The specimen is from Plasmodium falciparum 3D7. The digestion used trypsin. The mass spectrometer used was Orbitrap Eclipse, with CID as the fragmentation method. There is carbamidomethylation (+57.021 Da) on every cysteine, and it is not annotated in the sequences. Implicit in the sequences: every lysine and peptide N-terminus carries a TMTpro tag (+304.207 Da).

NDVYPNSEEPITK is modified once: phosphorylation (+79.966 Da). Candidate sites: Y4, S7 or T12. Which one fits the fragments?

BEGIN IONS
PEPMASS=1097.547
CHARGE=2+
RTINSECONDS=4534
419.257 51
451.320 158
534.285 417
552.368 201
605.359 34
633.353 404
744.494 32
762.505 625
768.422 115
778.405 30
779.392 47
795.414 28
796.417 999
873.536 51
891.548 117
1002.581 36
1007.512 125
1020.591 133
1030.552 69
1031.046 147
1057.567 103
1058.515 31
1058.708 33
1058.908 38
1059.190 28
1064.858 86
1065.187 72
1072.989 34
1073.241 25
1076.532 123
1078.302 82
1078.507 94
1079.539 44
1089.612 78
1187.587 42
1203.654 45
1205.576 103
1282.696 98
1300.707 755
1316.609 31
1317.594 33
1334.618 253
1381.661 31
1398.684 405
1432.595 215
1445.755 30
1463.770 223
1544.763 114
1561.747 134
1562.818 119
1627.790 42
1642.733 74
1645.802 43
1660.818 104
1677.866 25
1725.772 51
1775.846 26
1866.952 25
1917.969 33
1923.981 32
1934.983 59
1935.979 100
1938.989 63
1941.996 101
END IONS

Modification site S7, peptide NDVYPNS[Phospho]EEPITK. Ion(s) b4 at 796.417, b6 at 1007.512 and y9 at 1398.684: match for S7, no match for Y4. The site that agrees with y2 at 552.368, y4 at 762.505 and b9 at 1432.595 is S7 and not T12.

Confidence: secure
Fragment assignments:
* 419.26 = b1
* 451.32 = y1
* 534.29 = b2
* 552.37 = y2
* 605.36 = a3
* 633.35 = b3
* 744.49 = y4-H2O
* 762.51 = y4
* 768.42 = a4
* 778.41 = b4-H2O
* 779.39 = b4-NH3
* 796.42 = b4
* 873.54 = y5-H2O
* 891.55 = y5
* 1002.58 = y6-H2O
* 1007.51 = b6
* 1020.59 = y6
* 1076.53 = b7-H3PO4
* 1089.61 = y7-H3PO4
* 1187.59 = y7
* 1203.65 = y8-H3PO4
* 1205.58 = b8-H3PO4
* 1300.71 = y9-H3PO4
* 1334.62 = b9-H3PO4
* 1381.66 = y9-NH3
* 1398.68 = y9
* 1432.60 = b9
* 1463.77 = y10-H3PO4
* 1544.76 = b11-H3PO4
* 1561.75 = y10
* 1642.73 = b11
* 1645.80 = b12-H3PO4
* 1660.82 = y11
* 1677.87 = y12-H3PO4
* 1725.77 = b12-H2O
* 1775.85 = y12